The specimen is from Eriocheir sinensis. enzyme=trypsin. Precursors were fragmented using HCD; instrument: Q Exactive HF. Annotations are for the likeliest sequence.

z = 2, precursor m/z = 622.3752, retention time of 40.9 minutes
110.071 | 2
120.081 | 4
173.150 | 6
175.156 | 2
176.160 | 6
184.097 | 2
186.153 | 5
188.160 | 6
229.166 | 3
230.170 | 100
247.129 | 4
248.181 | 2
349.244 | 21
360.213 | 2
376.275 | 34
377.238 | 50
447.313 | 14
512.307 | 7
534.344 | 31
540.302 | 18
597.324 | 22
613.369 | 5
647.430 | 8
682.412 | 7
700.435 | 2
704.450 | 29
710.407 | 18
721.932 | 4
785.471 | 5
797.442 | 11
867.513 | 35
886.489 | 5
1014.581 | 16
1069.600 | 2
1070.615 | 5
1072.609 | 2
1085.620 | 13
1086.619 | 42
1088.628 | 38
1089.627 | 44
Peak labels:
- 376.275: y(1)
- 447.313: y(2)
- 534.344: y(3)
- 647.430: y(4)
- 704.450: y(5)
- 867.513: y(6)
- 377.238: b(1)
- 540.302: b(2)
- 597.324: b(3)
- 710.407: b(4)
- 797.442: b(5)
- 349.244: a(1)
- 512.307: a(2)
- 682.412: a(4)
- 613.369: parent-H2O++
- 120.081: immonium F
- 230.170: intact tag
Peptide call: (+229.16)-FYGLSAK(+229.16), secure
Mods: a TMT 6/10/11-plex tag on the N-terminus and a TMT 6/10/11-plex tag on K7
Theoretical neutral mass: 1242.7378 Da
Precursor mass error: -1.6 ppm
Matched intensity: 65%
Cleavages seen: 6 of 6
Protein match: Calreticulin (A0A193DUV8)
Precursor neutral mass: 1242.736 Da